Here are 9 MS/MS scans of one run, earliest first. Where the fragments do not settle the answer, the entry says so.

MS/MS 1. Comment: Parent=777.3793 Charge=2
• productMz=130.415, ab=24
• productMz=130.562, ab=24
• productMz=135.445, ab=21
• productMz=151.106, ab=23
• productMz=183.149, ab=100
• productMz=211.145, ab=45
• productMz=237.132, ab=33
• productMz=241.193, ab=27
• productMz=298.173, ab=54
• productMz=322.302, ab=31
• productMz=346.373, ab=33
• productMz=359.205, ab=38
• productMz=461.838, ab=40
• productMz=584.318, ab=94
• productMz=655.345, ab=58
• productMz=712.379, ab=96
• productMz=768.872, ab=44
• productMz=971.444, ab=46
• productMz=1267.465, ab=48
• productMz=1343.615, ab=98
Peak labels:
mz,ion
359.205,y3 +PSR
584.318,y5 +PQ
655.345,y6 +A
712.379,y7 +G
1343.615,y14
211.145,b2 +PL
298.173,b3 +S
183.149,a2
768.872,prec-NH3²⁺
Top hit: PLSGGDSEVGAPQPSR
Probability: 90%
Next best: none
Formula: C64H104N20O25; Explained intensity: 64%; Bonds covered: 6 of 15; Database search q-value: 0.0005; Species: Mus musculus

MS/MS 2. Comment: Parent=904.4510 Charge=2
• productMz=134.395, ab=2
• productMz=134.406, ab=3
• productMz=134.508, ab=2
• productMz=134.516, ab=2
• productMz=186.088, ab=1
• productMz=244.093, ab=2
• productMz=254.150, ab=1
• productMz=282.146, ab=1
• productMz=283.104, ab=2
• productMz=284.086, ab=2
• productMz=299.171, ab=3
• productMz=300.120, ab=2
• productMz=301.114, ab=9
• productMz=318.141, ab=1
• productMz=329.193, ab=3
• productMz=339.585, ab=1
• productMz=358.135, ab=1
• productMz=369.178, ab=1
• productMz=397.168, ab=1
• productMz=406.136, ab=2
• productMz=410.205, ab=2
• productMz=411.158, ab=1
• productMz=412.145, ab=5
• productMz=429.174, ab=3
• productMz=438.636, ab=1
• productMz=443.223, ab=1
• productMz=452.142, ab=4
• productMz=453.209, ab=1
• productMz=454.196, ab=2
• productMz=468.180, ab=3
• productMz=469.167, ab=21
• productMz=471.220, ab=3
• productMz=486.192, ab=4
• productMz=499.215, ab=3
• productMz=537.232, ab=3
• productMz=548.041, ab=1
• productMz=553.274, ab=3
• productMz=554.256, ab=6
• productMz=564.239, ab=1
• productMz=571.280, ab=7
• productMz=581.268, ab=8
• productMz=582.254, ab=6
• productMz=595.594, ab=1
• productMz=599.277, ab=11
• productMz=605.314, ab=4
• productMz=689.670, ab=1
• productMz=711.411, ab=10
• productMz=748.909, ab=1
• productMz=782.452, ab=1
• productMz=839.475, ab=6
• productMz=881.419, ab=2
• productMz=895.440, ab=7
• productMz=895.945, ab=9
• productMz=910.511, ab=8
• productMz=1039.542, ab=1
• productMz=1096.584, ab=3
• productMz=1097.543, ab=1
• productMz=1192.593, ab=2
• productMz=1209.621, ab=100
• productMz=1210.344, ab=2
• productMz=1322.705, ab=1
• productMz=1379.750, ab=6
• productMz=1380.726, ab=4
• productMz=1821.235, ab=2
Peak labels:
mz,ion
329.193,y3 +GPR
711.411,y7
782.452,y8 +A
839.475,y9 +G
910.511,y10 +A
1039.542,y11 +E
1096.584,y12 +G
1209.621,y13 +P(+15.99)
605.314,y13²⁺
1322.705,y14 +I
186.088,b2 +QG
301.114,b3 +D
429.174,b4 +Q
486.192,b5 +G
599.277,b6 +I
1192.593,y13-NH3
283.104,b3-H2O
284.086,b3-NH3
411.158,b4-H2O
412.145,b4-NH3
468.180,b5-H2O
469.167,b5-NH3
581.268,b6-H2O
582.254,b6-NH3
571.280,a6
895.440,prec-H2O²⁺
895.945,prec-NH3²⁺
244.093,internal-DQ
254.150,internal-VGP
299.171,internal-QGI
300.120,internal-P(+15.99)GE
358.135,internal-GDQG
499.215,internal-P(+15.99)GEAGA
Top hit: QGDQGIP(+15.99)GEAGAP(+15.99)GLVGPR
Probability: 75%
Next best: none

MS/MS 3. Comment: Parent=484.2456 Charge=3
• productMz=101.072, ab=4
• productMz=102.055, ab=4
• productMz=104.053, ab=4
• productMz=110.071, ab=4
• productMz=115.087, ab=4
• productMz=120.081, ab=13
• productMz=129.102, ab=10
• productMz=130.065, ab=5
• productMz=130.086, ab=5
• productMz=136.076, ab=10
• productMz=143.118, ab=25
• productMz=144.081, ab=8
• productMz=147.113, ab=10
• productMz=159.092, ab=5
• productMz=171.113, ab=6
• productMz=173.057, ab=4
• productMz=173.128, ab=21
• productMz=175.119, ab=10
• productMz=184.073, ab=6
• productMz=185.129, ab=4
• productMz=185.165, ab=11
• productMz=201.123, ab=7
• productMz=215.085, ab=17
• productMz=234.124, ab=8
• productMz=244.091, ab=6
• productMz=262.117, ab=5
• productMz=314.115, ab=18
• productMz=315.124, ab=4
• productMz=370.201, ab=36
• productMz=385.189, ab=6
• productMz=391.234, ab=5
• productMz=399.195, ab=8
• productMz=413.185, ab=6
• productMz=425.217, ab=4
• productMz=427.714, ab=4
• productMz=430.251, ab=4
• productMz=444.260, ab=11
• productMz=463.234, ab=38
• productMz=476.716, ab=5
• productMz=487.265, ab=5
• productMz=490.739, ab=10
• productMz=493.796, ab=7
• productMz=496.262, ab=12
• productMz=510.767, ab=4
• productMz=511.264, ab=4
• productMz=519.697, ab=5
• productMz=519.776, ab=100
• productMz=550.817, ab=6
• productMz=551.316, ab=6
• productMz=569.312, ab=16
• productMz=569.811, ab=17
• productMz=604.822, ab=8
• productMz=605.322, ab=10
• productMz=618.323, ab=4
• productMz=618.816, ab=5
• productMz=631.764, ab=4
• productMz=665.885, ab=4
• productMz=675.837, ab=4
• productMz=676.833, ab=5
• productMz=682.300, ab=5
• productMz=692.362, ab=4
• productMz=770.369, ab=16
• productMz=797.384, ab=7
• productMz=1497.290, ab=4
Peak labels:
mz,ion
175.119,y1 +R
496.262,y4 +PHS
370.201,y6²⁺ +SR
427.714,y7²⁺ +D
463.234,y8²⁺ +A
519.776,y9²⁺ +I
569.312,y10²⁺ +V
604.822,y11²⁺ +A
314.115,b3 +C(+39.99)VA
413.185,b4 +V
510.767,y9-H2O²⁺
511.264,y9-NH3²⁺
215.085,a2
385.189,a4
143.118,internal-VA-CO
171.113,internal-VA
185.129,internal-IA
110.071,immonium H
569.811,y10²⁺+i
605.322,y11²⁺+i
Top hit: C(+39.99)VAVIADSRPHSR
Probability: 75%
Next best: none

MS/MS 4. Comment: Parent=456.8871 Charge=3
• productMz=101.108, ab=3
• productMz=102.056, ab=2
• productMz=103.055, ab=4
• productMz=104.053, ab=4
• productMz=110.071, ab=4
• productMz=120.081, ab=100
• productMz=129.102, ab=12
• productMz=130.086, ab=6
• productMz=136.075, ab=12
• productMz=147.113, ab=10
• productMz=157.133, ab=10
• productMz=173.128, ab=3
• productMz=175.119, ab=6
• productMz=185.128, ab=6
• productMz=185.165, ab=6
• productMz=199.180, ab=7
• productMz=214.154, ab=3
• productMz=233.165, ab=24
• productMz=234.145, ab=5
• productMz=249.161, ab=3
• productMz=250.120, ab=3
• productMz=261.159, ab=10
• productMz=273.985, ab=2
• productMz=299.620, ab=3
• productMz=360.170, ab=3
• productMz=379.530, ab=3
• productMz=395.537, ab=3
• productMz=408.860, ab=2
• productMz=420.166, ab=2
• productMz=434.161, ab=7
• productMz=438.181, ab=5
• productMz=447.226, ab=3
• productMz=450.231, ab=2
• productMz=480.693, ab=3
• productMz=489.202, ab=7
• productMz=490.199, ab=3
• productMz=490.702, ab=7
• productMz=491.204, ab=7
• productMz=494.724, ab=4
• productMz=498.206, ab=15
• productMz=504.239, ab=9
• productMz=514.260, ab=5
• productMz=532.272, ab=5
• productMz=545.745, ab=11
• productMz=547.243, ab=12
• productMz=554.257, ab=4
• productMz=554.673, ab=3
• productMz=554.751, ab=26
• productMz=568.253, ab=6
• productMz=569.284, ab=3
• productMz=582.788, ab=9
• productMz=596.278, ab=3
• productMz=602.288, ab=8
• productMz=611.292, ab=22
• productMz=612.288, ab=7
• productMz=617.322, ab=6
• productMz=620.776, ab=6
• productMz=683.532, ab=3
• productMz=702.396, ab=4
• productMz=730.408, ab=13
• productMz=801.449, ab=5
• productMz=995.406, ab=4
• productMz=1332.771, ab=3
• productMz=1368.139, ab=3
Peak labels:
mz,ion
147.113,y1 +K
234.145,y2 +S
995.406,y9
498.206,y9²⁺
554.751,y10²⁺ +I
611.292,y11²⁺ +L
261.159,b2 +FL
129.102,y1-H2O
130.086,y1-NH3
489.202,y9-H2O²⁺
545.745,y10-H2O²⁺
602.288,y11-H2O²⁺
233.165,a2
101.108,immonium K
120.081,immonium F
Top hit: FLIPNASQPESK and a calcium ion in place of two protons (+37.947 Da), position not fixed by the fragments
Probability: 40%
Next best: none

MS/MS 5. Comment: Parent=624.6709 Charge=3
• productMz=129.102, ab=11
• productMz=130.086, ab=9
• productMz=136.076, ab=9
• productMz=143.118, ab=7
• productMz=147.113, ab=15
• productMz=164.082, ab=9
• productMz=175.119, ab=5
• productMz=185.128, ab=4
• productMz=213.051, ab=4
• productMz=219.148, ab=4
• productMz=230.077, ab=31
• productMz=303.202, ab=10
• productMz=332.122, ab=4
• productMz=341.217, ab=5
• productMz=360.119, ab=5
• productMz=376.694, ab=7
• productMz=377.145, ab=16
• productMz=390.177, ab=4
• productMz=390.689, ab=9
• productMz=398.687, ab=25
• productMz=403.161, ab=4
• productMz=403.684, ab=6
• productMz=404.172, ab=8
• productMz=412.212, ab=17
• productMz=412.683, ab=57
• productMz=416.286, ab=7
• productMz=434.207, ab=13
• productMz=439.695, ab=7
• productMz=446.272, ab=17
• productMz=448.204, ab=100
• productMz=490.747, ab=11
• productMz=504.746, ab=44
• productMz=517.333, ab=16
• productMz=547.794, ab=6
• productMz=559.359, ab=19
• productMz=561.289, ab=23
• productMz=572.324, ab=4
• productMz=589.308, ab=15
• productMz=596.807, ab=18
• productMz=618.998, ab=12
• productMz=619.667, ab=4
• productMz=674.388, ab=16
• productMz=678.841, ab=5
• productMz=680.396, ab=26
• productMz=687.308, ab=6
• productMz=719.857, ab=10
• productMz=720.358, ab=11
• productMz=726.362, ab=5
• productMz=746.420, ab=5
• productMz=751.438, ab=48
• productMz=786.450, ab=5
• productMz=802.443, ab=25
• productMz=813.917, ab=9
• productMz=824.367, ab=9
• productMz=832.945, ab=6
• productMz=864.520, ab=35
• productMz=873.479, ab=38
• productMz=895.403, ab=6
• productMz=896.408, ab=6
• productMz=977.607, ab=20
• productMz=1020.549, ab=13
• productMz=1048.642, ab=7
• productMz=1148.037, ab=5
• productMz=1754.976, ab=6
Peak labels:
mz,ion
147.113,y1 +K
303.202,y3 +GV
416.286,y4 +L
517.333,y5 +T
680.396,y6 +Y
751.438,y7 +A
864.520,y8 +L
977.607,y9 +L
1048.642,y10 +A
786.450,y14²⁺
687.308,b6
824.367,b7 +H
412.683,b7²⁺
895.403,b8 +A
448.204,b8²⁺
504.746,b9²⁺ +L
561.289,b10²⁺ +L
596.807,b11²⁺ +A
813.917,b15²⁺
129.102,y1-H2O
130.086,y1-NH3
403.684,b7-H2O²⁺
404.172,b7-NH3²⁺
439.695,b8-NH3²⁺
719.857,b13-H2O²⁺
720.358,b13-NH3²⁺
618.998,prec-NH3³⁺
185.128,internal-AL
136.076,immonium Y
896.408,b8+i
Top hit: N(+0.98)GQTREHALLAYTLGVK
Probability: 95%
Next best: none
Formula: C82H134N24O26; Explained intensity: 60%; Bonds covered: 12 of 16; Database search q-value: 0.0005

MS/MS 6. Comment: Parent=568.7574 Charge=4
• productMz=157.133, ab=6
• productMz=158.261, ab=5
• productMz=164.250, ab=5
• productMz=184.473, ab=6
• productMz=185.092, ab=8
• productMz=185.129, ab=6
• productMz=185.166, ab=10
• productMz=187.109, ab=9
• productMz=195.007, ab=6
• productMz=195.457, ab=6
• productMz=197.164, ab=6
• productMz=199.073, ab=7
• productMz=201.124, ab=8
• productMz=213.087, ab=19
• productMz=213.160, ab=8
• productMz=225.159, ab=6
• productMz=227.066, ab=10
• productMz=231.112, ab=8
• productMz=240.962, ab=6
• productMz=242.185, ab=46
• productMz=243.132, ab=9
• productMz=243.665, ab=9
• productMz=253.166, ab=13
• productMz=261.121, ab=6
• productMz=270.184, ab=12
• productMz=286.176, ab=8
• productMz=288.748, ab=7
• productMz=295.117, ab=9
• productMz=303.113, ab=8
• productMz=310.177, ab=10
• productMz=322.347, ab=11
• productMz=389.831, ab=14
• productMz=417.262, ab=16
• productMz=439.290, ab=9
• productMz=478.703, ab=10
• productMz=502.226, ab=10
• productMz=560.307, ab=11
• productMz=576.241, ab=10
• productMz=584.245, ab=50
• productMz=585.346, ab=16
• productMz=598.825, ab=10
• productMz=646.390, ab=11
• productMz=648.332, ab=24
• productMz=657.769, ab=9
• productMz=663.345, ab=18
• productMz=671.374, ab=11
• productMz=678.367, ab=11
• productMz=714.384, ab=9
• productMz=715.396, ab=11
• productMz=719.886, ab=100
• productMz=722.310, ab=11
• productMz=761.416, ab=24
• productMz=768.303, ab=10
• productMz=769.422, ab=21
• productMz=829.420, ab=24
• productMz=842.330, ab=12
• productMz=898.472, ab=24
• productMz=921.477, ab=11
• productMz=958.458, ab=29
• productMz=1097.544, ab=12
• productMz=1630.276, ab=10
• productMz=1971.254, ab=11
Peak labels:
mz,ion
303.113,y2 +HM(+15.99)
842.330,y7
584.245,y10²⁺ +PDL
389.831,y10³⁺
657.769,y11²⁺ +F
722.310,y12²⁺ +E
417.262,b3 +LRF
585.346,b5 +PA
714.384,b6 +E
829.420,b7 +D
958.458,b8 +E
253.166,b2-NH3
Top hit: LRFPAEDEFPDLSSHNNHM(+15.99)
Probability: 85%
Next best: none
Formula: C98H142N28O33S; Explained intensity: 25%; Bonds covered: 8 of 18; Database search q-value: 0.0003; Species: Mus musculus

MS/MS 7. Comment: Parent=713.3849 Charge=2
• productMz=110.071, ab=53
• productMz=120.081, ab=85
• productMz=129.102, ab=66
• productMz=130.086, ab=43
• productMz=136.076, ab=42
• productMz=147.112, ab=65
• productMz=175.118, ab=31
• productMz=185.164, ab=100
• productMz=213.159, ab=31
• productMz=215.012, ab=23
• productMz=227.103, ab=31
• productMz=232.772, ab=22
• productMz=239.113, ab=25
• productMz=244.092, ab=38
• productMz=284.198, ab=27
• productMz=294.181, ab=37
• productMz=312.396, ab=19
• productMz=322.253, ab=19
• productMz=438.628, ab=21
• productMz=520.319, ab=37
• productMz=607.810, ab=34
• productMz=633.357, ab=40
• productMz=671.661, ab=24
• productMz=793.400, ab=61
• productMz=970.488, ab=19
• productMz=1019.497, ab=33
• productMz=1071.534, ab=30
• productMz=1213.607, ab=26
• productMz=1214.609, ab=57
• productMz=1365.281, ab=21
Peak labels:
mz,ion
147.112,y1 +K
294.181,y2 +F
633.357,y5 +PEL
970.488,y8 +LSD(+21.98)
1071.534,y9 +T
1213.607,y11 +AA
213.159,b2 +IV
284.198,b3 +A
793.400,b8
1019.497,b10 +PE
129.102,y1-H2O
130.086,y1-NH3
185.164,a2
227.103,internal-PE
120.081,immonium F
Top hit: IVAATLSDPELFK with a sodium ion in place of a proton (+21.982 Da) (unlocalised)
Probability: 90%
Next best: none
Species: Mus musculus

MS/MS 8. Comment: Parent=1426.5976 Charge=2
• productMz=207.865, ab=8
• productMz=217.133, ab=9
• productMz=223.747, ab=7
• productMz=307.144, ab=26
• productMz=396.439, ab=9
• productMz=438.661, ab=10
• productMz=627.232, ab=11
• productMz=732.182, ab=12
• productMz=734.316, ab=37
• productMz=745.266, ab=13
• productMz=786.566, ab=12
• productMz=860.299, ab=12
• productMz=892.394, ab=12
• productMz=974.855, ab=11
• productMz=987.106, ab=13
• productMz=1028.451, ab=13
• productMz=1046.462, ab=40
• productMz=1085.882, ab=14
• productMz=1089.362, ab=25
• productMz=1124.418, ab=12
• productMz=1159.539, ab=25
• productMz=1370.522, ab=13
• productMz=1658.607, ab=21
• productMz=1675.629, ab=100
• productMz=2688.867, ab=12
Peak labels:
mz,ion
307.144,y2 +C(+57.02)K
745.266,y5 +YC(+57.02)D
860.299,y6 +D
1089.362,y8 +ND
1675.629,y13
734.316,b6
892.394,b8 +GT
1658.607,y13-NH3
1046.462,b10-H2O
1159.539,b11-H2O
217.133,a2
Top hit: PFTC(+57.02)LDGTATIPFDQVNDDYC(+57.02)DC(+57.02)K
Probability: 90%
Next best: none
Formula: C121H178N30O44S3; Explained intensity: 67%; Bonds covered: 7 of 23; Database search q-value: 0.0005; Species: Mus musculus

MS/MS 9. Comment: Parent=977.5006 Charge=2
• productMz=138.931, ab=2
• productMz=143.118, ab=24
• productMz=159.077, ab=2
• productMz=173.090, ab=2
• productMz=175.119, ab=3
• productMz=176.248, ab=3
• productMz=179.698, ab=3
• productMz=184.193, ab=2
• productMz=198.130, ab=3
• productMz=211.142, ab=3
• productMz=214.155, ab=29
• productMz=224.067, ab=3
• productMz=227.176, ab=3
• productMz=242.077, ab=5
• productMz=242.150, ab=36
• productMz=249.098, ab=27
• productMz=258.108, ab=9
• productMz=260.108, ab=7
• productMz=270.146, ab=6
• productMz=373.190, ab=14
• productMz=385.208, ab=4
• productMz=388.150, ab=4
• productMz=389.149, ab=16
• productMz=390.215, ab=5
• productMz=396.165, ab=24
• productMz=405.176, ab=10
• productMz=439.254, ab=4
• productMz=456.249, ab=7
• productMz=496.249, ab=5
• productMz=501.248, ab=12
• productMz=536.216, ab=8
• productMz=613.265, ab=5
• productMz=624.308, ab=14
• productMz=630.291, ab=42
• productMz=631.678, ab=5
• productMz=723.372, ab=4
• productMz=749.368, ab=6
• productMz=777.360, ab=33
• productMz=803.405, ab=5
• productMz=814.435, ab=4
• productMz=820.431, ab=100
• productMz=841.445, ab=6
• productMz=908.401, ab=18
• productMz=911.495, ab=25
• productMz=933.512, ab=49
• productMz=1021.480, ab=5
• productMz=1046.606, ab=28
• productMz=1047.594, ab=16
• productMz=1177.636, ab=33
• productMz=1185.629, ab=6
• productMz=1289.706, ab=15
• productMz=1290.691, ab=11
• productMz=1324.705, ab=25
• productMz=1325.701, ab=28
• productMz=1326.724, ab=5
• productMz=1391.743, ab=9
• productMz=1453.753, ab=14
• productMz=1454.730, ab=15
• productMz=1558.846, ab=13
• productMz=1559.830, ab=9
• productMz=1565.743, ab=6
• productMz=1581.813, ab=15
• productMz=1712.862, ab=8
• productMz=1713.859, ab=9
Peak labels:
mz,ion
175.119,y1 +R
496.249,y4 +SSF
624.308,y6 +GA
723.372,y7 +V
820.431,y8 +P
933.512,y9 +L
1046.606,y10 +I
1177.636,y11 +M
1324.705,y12 +F
1453.753,y13 +E
1581.813,y14 +Q
1712.862,y15 +M
242.150,b2 +(+57.02)-LA
373.190,b3 +M
501.248,b4 +Q
630.291,b5 +E
777.360,b6 +F
908.401,b7 +M
1021.480,b8 +I
803.405,y8-NH3
613.265,b5-NH3
143.118,a1
214.155,a2
749.368,a6
159.077,internal-AS
211.142,internal-LP
227.176,internal-IL
258.108,internal-QE
260.108,internal-MQ
389.149,internal-MQE
405.176,internal-QEF
536.216,internal-MQEF
1325.701,y12+i
1713.859,y15+i
Top hit: (+57.02)-LAMQEFMILPVGASSFR
Probability: 75%
Next best: none

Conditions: Taxon: Mus musculus. Frozen retinas ground in liquid nitrogen, lysed in SDC buffer, reduced with TCEP, alkylated with chloroacetamide, digested with Lys-C and trypsin, desalted on C18; label-free DDA LC-MS/MS on Q Exactive, MaxQuant/MaxLFQ quantification. Proteins were cut into peptides with trypsin. Data were collected with HCD fragmentation on Q Exactive.